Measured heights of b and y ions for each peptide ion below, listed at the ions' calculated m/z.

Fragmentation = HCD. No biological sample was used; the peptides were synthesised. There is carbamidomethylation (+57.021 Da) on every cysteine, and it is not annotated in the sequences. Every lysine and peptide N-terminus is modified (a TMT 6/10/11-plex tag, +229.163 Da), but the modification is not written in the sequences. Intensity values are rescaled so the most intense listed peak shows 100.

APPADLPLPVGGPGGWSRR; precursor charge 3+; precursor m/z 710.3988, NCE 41
[175.119,20] = y1
[301.207,45] = b1
[331.220,2] = y2
[398.260,12] = b2
[408.217,3] = y7^2
[436.728,1] = y8^2
[465.239,3] = y9^2
[514.773,1] = y10^2
[563.299,9] = y11^2
[566.350,8] = b4
[668.368,2] = y13^2
[681.377,100] = b5
[724.910,3] = y14^2
[794.461,22] = b6
[815.427,1] = y7
[872.449,4] = y8
[891.514,2] = b7
[929.470,3] = y9
[1004.598,1] = b8
[1028.538,1] = y10
[1125.591,4] = y11
[1335.728,1] = y13

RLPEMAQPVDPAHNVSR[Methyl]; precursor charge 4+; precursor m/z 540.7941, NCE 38
[189.135,91] = y1
[276.167,5] = y2
[313.672,51] = y5^2
[336.846,29] = y9^3
[349.191,12] = y6^2
[363.229,8] = b4^2
[375.235,11] = y3
[386.271,3] = b1
[397.717,41] = y7^2
[428.749,7] = b5^2
[455.230,5] = y8^2
[464.268,65] = b6^2
[489.278,48] = y4
[504.765,1] = y9^2
[528.297,100] = b7^2
[553.291,4] = y10^2
[576.823,11] = b8^2
[595.980,2] = b14^3
[626.337,37] = y5
[652.839,6] = y12^2
[683.871,85] = b10^2
[697.374,100] = y6
[725.451,1] = b4
[732.398,4] = b11^2
[767.916,8] = b12^2
[794.427,15] = y7
[856.491,2] = b5
[909.454,6] = y8
[927.528,4] = b6
[1055.587,9] = b7
[1366.735,1] = b10

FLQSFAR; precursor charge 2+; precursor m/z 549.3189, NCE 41
[175.119,100] = y1
[246.156,8] = y2
[377.239,57] = b1
[393.224,7] = y3
[480.257,16] = y4
[490.323,52] = b2
[608.315,14] = y5
[618.381,60] = b3
[705.413,67] = b4
[721.399,27] = y6
[852.482,16] = b5

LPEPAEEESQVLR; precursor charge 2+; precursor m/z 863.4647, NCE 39
[175.119,78] = y1
[288.203,14] = y2
[343.254,100] = b1
[387.271,10] = y3
[440.307,8] = b2
[515.330,10] = y4
[569.350,44] = b3
[579.293,2] = y10^2
[602.362,45] = y5
[666.402,2] = b4
[731.405,28] = y6
[737.440,16] = b5
[860.447,28] = y7
[866.482,16] = b6
[989.490,12] = y8
[995.525,8] = b7
[1060.527,18] = y9
[1124.567,4] = b8
[1157.580,61] = y10
[1211.599,3] = b9
[1286.622,5] = y11
[1339.658,2] = b10
[1383.675,54] = y12

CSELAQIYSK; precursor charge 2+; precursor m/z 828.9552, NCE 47
[376.276,25] = y1
[390.201,49] = b1
[463.308,25] = y2
[477.233,30] = b2
[606.275,100] = b3
[626.371,18] = y3
[719.360,44] = b4
[739.455,6] = y4
[790.397,35] = b5
[918.455,18] = b6
[1031.539,2] = b7

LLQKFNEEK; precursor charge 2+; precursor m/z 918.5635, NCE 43
[343.254,100] = b1
[376.276,48] = y1
[456.338,53] = b2
[505.318,21] = y2
[584.397,33] = b3
[601.887,3] = b6^2
[634.361,8] = y3
[690.898,3] = y7^2
[747.440,7] = y8^2
[748.404,16] = y4
[895.472,17] = y5
[941.655,16] = b4
[1088.723,3] = b5
[1202.766,7] = b6
[1252.730,3] = y6
[1331.809,5] = b7

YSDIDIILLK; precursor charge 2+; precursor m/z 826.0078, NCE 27
[376.276,86] = y1
[393.234,41] = b1
[480.266,13] = b2
[489.360,50] = y2
[595.292,100] = b3
[602.444,52] = y3
[708.377,22] = b4
[715.528,29] = y4
[823.404,82] = b5
[828.612,55] = y5
[936.488,23] = b6
[943.639,17] = y6
[1049.572,25] = b7
[1056.723,36] = y7
[1162.656,20] = b8
[1171.750,4] = y8
[1258.782,12] = y9
[1275.740,13] = b9

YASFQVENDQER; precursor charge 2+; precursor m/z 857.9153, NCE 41
[175.119,67] = y1
[304.162,9] = y2
[393.234,64] = b1
[432.220,100] = y3
[464.271,39] = b2
[547.247,7] = y4
[551.303,50] = b3
[661.290,24] = y5
[698.371,33] = b4
[790.333,9] = y6
[826.430,58] = b5
[889.401,11] = y7
[925.498,17] = b6
[1017.460,7] = y8
[1054.541,11] = b7
[1164.528,11] = y9
[1168.584,5] = b8
[1251.560,20] = y10
[1283.611,10] = b9
[1322.597,22] = y11

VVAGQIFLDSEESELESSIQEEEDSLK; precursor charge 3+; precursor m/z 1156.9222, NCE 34
[329.239,13] = b1
[376.276,81] = y1
[428.307,19] = b2
[489.360,24] = y2
[499.344,19] = b3
[556.366,8] = b4
[576.392,55] = y3
[684.424,64] = b5
[691.419,27] = y4
[797.508,100] = b6
[820.461,26] = y5
[944.577,71] = b7
[949.504,35] = y6
[1057.661,49] = b8
[1078.547,38] = y7
[1172.688,51] = b9
[1206.605,47] = y8
[1259.720,15] = b10
[1319.689,20] = y9
[1388.762,19] = b11
[1406.721,22] = y10
[1493.753,29] = y11
[1517.805,17] = b12
[1604.837,10] = b13
[1622.796,13] = y12
[1733.880,9] = b14
[1735.880,8] = y13
[1846.964,4] = b15
[1951.954,2] = y15
[1976.006,3] = b16

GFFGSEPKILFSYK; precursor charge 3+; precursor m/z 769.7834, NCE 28
[287.192,5] = b1
[376.276,11] = y1
[434.260,8] = b2
[539.339,6] = y2
[581.328,6] = b3
[626.371,16] = y3
[638.350,1] = b4
[654.871,21] = b8^2
[711.413,36] = b9^2
[725.382,4] = b5
[727.463,100] = y8^2
[767.955,36] = b10^2
[773.440,19] = y4
[791.984,3] = y9^2
[835.500,1] = y10^2
[841.490,15] = b11^2
[854.425,29] = b6
[864.011,6] = y11^2
[885.006,6] = b12^2
[886.524,11] = y5
[937.545,7] = y12^2
[966.537,3] = b13^2
[999.608,4] = y6
[1011.079,3] = y13^2